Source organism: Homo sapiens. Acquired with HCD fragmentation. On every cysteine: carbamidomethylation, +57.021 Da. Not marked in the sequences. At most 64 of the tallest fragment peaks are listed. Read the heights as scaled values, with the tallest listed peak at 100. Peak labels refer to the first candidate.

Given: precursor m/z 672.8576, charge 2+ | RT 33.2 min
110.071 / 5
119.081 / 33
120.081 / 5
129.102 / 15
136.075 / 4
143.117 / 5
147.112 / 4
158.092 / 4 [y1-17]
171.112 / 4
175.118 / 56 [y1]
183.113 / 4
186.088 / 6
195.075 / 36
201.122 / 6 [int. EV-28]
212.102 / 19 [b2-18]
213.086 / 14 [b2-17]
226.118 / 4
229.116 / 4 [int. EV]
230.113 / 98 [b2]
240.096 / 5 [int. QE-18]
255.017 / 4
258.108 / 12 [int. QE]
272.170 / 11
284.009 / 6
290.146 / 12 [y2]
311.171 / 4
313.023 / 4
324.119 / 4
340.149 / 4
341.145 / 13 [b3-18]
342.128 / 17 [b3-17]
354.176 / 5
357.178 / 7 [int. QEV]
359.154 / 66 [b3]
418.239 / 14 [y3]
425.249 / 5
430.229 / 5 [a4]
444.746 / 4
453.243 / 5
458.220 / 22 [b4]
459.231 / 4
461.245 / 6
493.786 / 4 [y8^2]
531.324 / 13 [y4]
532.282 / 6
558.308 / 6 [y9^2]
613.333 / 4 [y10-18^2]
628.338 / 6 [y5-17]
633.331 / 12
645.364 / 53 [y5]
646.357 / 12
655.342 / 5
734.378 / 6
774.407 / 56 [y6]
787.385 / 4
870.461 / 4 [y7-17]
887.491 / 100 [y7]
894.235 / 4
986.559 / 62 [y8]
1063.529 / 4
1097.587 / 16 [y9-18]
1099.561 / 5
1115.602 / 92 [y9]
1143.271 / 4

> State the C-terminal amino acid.
Arginine (R).

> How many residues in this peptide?
The peptide has 11 residues.

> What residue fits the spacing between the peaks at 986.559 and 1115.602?
Spacing 129.043 -> glutamate (E), residue mass 129.043.

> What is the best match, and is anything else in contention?
TQEVLENLKDR (confidence 0.99)

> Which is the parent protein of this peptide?
45 kDa calcium-binding protein (SDF4, Q9BRK5), residues 193 to 203.

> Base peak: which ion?
That's y7 at m/z 887.491, in other words the last 7 residues (LENLKDR), charge 1+.

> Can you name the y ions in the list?
y1, y2, y3, y4, y5, y6, y7, y8 and y9.